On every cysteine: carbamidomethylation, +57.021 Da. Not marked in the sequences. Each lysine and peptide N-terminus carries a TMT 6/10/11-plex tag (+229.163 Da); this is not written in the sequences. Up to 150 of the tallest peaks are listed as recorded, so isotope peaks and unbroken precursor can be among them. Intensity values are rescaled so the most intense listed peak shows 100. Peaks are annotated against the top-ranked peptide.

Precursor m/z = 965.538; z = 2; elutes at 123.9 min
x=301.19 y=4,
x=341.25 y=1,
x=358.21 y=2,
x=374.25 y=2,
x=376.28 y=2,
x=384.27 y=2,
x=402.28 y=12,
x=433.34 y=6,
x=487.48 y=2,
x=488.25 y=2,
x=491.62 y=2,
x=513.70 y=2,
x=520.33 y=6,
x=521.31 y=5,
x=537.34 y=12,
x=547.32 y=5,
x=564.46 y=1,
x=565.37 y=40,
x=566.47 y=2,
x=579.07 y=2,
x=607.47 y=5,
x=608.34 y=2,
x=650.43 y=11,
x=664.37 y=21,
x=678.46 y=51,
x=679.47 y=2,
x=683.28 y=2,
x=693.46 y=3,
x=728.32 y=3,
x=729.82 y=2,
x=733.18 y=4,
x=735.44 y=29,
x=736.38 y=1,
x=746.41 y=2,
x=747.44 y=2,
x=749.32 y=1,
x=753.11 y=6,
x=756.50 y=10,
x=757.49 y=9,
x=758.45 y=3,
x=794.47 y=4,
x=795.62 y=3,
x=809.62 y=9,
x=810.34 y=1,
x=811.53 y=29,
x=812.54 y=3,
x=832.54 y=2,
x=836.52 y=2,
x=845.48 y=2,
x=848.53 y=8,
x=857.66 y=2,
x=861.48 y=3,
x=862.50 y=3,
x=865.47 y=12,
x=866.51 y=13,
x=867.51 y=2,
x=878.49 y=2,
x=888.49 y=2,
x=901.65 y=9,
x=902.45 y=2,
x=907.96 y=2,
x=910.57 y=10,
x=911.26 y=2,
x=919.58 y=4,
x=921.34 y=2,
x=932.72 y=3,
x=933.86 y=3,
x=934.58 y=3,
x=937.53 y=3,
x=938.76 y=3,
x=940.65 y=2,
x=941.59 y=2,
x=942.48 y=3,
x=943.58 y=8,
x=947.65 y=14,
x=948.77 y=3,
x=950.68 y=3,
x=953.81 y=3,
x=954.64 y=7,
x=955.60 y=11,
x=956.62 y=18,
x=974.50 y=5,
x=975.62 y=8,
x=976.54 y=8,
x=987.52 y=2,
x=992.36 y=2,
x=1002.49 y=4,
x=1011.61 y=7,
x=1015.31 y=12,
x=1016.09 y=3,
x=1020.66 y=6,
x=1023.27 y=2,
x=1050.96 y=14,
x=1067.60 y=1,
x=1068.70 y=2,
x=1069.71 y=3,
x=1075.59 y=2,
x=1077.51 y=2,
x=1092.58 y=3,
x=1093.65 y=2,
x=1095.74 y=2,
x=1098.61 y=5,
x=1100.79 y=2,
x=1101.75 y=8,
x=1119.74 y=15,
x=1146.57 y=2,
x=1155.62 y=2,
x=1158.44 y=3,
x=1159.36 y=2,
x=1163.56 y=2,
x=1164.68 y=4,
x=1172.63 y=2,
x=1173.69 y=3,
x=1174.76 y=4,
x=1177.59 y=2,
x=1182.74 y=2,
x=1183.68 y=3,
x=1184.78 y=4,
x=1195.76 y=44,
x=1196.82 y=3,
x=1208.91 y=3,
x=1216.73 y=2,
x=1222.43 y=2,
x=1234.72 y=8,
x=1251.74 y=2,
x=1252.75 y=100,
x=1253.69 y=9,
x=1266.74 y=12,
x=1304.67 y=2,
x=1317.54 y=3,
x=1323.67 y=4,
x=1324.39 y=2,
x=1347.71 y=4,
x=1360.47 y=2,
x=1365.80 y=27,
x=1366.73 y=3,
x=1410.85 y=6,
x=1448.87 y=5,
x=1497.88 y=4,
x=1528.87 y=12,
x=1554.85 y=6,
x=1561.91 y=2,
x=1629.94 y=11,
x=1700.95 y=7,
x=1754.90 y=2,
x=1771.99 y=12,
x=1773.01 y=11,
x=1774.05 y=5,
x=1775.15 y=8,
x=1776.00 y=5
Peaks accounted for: 376.28 y1, 433.34 y2, 520.33 y3, 607.47 y4, 664.37 y5, 811.53 y6, 910.57 y7, 1011.61 y8, 1098.61 y9, 1195.76 y10, 1252.75 y11, 1365.80 y12, 1528.87 y13, 1629.94 y14, 301.19 b1, 402.28 b2, 565.37 b3, 678.46 b4, 735.44 b5, 919.58 b7, 1020.66 b8, 1119.74 b9, 1266.74 b10, 1323.67 b11, 1410.85 b12, 1497.88 b13, 1554.85 b14, 794.47 y6-NH3, 1234.72 y11-H2O, 1347.71 y12-H2O, 547.32 b3-H2O, 901.65 b7-H2O, 1101.75 b9-H2O, 537.34 a3, 650.43 a4, 956.62 p-H2O++, 566.47 b3 13C, 608.34 y4 13C, 679.47 b4 13C, 736.38 b5 13C, 812.54 y6 13C, 1196.82 y10 13C, 1253.69 y11 13C, 1366.73 y12 13C
Match: ATYIGPSTVFGSSGK (prob. 99%)
Molecular formula: C82[13C]8H142N18[15N]2O26
Share of listed intensity explained: 59%
Source protein: Protein HIRA (HIRA, P54198)
Organism: Homo sapiens
Observed mass: 1929.061 Da
Residues whose order the peaks leave open: none

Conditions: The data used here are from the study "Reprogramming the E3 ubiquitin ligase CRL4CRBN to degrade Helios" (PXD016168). The sample is from Homo sapiens. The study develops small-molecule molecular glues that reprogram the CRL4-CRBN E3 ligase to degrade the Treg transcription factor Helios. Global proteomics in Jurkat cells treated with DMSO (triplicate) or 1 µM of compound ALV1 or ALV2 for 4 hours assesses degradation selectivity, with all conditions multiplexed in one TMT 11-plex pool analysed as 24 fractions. The proteins had been digested by trypsin. Measured on Orbitrap Fusion Lumos (CID). The fragment scans are low resolution (about ±0.5 m/z).